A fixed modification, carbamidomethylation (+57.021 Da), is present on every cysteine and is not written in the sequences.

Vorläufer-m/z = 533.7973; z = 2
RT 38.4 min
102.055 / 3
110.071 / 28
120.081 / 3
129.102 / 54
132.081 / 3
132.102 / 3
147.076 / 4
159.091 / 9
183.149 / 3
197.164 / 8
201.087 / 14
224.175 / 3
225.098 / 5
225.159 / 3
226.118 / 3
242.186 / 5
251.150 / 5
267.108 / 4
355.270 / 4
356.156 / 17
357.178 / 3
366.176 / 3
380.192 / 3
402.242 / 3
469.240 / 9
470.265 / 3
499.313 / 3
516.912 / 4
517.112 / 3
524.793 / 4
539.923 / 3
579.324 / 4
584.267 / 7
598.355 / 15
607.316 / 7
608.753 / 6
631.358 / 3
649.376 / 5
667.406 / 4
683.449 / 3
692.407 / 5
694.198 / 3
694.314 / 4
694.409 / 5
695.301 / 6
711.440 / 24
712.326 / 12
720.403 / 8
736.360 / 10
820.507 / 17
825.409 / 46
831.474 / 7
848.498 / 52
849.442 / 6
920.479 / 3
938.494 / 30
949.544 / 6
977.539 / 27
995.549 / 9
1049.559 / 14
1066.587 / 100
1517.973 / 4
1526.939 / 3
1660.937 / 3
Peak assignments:
- y3, 356.16
- y4, 469.24
- y5, 584.27
- y6, 712.33
- y7, 825.41
- y8, 938.49
- b2, 242.19
- b3, 355.27
- b5, 598.36
- b6, 711.44
- b7, 848.50
- b8, 977.54
- y2-H2O, 201.09
- y4-H2O 2+, 226.12
- y6-H2O, 694.31
- y6-NH3, 695.30
- y8-H2O, 920.48
- b2-H2O, 224.18
- b2-NH3, 225.16
- b6-NH3, 694.41
- b7-NH3, 831.47
- a6, 683.45
- a7, 820.51
- a8, 949.54
- p-H2O 2+, 524.79
- p, 1066.59
- int(LH), 251.15
- int(HE), 267.11
- int(LQD), 357.18
- int(DLH), 366.18
- int(LHE), 380.19
- E immonium, 102.06
- H immonium, 110.07
Shortlist:
  KLLQDLHEA - 99%
Modifications: none; Chemical formula: C47H79N13O15; Backbone bonds with an ion: 8 of 8; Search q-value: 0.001; From protein: Bromodomain-containing protein 9 (BRD9, Q9H8M2); Location: 529-537; Order not shown by the fragments: none

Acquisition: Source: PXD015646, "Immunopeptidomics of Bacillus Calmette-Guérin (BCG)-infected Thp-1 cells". The sample: organism: Homo sapiens infected with Mycobacterium bovis BCG; strain: THP-1; material: macrophage-like cells (PMA-differentiated); treatment: infection with BCG-GFP; extract: HLA class I-bound peptides (W6/32 immunoprecipitation); fraction: pooled even HPLC fractions. The workflow contained no protease digestion step. Measured on Orbitrap Fusion Lumos.